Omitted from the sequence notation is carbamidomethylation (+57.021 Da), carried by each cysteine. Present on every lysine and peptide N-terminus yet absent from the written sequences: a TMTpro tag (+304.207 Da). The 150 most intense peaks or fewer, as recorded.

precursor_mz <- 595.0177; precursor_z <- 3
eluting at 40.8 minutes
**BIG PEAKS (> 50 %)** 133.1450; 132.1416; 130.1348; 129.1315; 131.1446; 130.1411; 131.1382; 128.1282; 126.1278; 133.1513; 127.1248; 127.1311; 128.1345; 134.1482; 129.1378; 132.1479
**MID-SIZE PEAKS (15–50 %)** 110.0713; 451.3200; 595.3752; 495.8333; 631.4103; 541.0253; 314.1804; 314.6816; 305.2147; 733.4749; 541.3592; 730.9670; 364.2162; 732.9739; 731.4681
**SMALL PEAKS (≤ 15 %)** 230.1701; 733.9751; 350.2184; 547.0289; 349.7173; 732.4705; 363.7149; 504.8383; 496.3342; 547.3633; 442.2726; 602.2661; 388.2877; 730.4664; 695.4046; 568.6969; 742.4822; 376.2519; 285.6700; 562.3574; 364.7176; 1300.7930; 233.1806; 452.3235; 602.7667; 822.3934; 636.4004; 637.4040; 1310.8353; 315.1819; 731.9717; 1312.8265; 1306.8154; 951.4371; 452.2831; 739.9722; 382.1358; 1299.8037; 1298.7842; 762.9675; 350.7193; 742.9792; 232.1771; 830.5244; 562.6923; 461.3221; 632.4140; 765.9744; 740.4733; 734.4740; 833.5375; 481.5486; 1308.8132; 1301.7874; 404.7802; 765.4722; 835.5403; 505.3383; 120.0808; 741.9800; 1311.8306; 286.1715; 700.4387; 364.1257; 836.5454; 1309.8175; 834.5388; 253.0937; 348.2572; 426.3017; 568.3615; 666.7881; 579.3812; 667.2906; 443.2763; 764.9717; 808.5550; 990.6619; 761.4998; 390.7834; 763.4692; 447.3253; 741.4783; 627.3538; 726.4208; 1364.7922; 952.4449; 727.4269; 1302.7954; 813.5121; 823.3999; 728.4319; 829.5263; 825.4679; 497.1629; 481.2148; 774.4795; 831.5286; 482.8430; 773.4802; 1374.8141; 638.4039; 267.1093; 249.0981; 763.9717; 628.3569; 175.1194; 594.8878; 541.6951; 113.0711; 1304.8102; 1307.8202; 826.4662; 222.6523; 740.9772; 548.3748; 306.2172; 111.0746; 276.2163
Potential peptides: none found
Observed mass: 1782.031 Da

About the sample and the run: Origin (species): Homo sapiens. Sample conditions: strain: HEC-50B; material: cells; time: 12 days culture; extract: phosphopeptides (Fe-NTA enrichment); mixed conditions: wild type and MAPK14 knockout, 2D monolayer and 3D spheroid; fraction: 4. Protease: trypsin. Setup: Orbitrap Exploris 480, HCD.